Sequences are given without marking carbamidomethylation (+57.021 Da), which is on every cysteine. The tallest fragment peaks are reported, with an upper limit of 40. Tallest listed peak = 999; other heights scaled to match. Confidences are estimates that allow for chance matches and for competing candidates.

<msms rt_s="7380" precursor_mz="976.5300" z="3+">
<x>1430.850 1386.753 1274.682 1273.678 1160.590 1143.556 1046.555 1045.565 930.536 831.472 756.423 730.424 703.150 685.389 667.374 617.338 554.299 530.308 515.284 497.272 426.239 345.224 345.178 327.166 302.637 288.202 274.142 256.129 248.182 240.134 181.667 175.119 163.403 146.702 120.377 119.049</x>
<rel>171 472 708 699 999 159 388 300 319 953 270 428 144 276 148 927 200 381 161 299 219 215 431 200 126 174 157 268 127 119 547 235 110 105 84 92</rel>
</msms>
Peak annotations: 175.119 (y1+), 288.202 (y2+), 345.224 (y3+), 530.308 (y5+), 617.338 (y6+), 730.424 (y7+), 831.472 (y8+), 930.536 (y9+), 1045.565 (y10+), 1160.590 (y11+), 1273.678 (y12+), 1386.753 (y13+), 274.142 (b3+), 345.178 (b4+), 515.284 (b6+), 685.389 (b8+), 756.423 (b9+), 1143.556 (y11-NH3+), 256.129 (b3-H2O+), 327.166 (b4-H2O+), 426.239 (b5-H2O+), 497.272 (b6-H2O+), 554.299 (b7-H2O+), 667.374 (b8-H2O+), 1274.682 (y12+ iso1)
Assignment: TTAAVAGLAAADTAVGTVLLDDVTLSNAGLR, 0.99
Modifications: none
Elemental formula: C125H215N35O45
Theoretical neutral mass: 2926.5611 Da
Bonds covered: 17 of 30
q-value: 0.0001
Organism: Mycobacterium tuberculosis

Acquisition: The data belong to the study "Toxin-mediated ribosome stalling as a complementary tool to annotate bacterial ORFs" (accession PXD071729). The sample was taken from Mycobacterium tuberculosis H37Rv. enzyme=trypsin. Recorded on Orbitrap Eclipse.